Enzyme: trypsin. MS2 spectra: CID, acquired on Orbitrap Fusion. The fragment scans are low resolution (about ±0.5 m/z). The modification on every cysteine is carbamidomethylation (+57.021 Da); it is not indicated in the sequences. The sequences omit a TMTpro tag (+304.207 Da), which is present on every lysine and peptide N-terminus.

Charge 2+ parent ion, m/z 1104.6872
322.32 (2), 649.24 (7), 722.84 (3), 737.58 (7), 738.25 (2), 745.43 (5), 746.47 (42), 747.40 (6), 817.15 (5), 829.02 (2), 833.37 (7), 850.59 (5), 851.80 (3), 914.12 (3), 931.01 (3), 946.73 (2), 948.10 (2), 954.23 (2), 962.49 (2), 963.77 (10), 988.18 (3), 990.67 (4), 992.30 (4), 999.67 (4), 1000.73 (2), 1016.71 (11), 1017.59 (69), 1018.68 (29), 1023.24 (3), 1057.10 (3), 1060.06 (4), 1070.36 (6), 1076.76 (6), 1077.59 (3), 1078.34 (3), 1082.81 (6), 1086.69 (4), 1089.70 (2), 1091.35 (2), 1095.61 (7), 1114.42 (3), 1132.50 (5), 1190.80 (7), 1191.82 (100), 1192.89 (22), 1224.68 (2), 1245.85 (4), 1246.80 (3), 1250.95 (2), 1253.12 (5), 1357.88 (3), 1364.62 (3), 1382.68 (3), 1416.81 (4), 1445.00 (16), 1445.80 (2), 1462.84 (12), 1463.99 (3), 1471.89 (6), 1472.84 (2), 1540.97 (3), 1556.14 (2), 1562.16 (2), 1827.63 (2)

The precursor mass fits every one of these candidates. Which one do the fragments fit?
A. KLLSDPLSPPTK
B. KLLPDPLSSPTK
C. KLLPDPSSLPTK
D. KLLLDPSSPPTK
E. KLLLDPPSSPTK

Choice D, KLLLDPSSPPTK. Matched b and y ion counts: 11 for A, 8 for B, 7 for C, 14 for D and 12 for E.

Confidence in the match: 99%
Peak labels:
  649.24 y(3)
  737.58 b(1)
  746.47 y(4)
  747.40 y(4) iso1
  850.59 b(2)
  946.73 b(3)-NH3
  963.77 b(3)
  999.67 y(7)-H2O
  1000.73 y(7)-H2O iso1
  1017.59 y(7)
  1018.68 y(7) iso1
  1076.76 b(4)
  1077.59 b(4) iso1
  1132.50 y(8)
  1191.82 b(5)
  1192.89 b(5) iso1
  1245.85 y(9)
  1246.80 y(9) iso1
  1357.88 b(7)-H2O
  1445.00 b(8)-H2O
  1462.84 b(8)
  1463.99 b(8) iso1
  1471.89 y(11)
  1472.84 y(11) iso1